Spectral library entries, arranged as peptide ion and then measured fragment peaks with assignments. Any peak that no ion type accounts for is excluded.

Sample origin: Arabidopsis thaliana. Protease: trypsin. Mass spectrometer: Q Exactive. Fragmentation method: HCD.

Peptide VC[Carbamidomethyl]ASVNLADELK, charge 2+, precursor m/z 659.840
1059.5719 (999) = y10; 260.1064 (796) = b2; 802.4346 (754) = y7; 988.5352 (676) = y9; 575.3052 (507) = y5; 240.1346 (502) = internal ASV-H2O;
147.1135 (400) = y1; 129.1026 (374) = y1-H2O; 504.2677 (330) = y4; 232.1136 (311) = a2; 688.3911 (301) = y6; 901.5042 (270) = y8;
260.1974 (243) = y2; 133.0429 (233) = immonium C(cam); 389.2419 (218) = y3; 400.1643 (213) = b4-H2O; 319.1071 (203) = internal C[Carbamidomethyl]AS; 371.2312 (183) = y3-H2O;
130.0863 (149) = y1-NH3; 258.1451 (147) = internal ASV; 331.1431 (144) = b3; 316.1158 (139) = internal ADE; 301.1517 (82) = internal SVN; 429.1996 (82) = internal LADE
Certainty: 0.99

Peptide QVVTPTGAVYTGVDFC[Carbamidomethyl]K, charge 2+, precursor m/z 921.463
200.1398 (999) = a2; 228.1346 (775) = b2; 201.1245 (610) = internal VT; 183.1128 (584) = internal VT-H2O; 136.0761 (529) = immonium Y; 120.0810 (450) = immonium F;
327.2041 (322) = b3; 725.3311 (319) = y6; 309.1927 (316) = b3-H2O; 210.1242 (304) = b2-H2O; 173.1291 (293) = internal VT-CO; 826.3825 (290) = y7;
411.2253 (243) = b4-NH3; 129.1023 (240) = y1-H2O; 426.2379 (236) = internal PTGAV; 101.0710 (232) = a1; 147.1130 (222) = y1; 428.2510 (208) = b4;
307.1438 (200) = y2; 454.2140 (187) = y3; 410.2415 (187) = b4-H2O; 327.1677 (109) = internal PTGA; 569.2398 (102) = y4; 171.1133 (101) = internal AV;
199.1078 (86) = internal TP; 310.1774 (86) = b3-NH3
Certainty: 0.99

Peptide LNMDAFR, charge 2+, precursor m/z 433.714
393.2256 (999) = y3; 639.2943 (624) = y5; 753.3378 (550) = y6; 508.2527 (488) = y4; 175.1196 (465) = y1; 736.3110 (355) = y6-NH3;
120.0812 (341) = immonium F; 228.1350 (249) = b2; 211.1085 (240) = b2-NH3; 305.1615 (202) = y2-NH3; 322.1880 (124) = y2; 158.0930 (112) = y1-NH3;
318.1123 (110) = internal MDA; 191.1185 (95) = internal AF-CO; 200.1400 (90) = a2; 376.1990 (85) = y3-NH3; 491.2269 (73) = y4-NH3; 247.0750 (73) = internal MD;
246.0913 (65) = internal NM; 104.0532 (60) = immonium M; 219.1134 (57) = internal AF; 361.1185 (57) = internal NMD; 218.0970 (48) = internal NM-CO; 622.2684 (41) = y5-NH3;
342.1476 (35) = b3-NH3
Certainty: 0.98

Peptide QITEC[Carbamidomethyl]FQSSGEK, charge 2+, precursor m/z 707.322
214.1556 (999) = a2; 129.1025 (990) = y1-H2O; 507.2429 (744) = y5; 101.0712 (564) = a1; 942.3995 (557) = y8; 698.3142 (539) = prec-H2O 2+;
147.1133 (520) = y1; 1172.4937 (467) = y10; 782.3685 (425) = y7; 120.0811 (376) = immonium F; 635.2969 (374) = y6; 242.1504 (338) = b2;
420.2097 (302) = y4; 326.1706 (263) = b3-NH3; 618.2778 (243) = y6-NH3; 224.1391 (239) = b2-H2O; 315.1684 (195) = y3-H2O; 130.0864 (189) = y1-NH3;
1071.4470 (176) = y9; 333.1772 (158) = y3; 102.0551 (142) = immonium E
Certainty: 0.99

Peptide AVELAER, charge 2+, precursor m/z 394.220
143.1182 (999) = a2; 617.3270 (541) = y5; 175.1194 (411) = y1; 488.2837 (283) = y4; 171.1133 (214) = b2; 375.1958 (178) = y3;
599.3167 (128) = y5-H2O; 358.1716 (88) = y3-NH3; 304.1630 (83) = y2; 158.0925 (77) = y1-NH3; 287.1355 (72) = y2-NH3; 102.0552 (69) = immonium E
Certainty: 0.95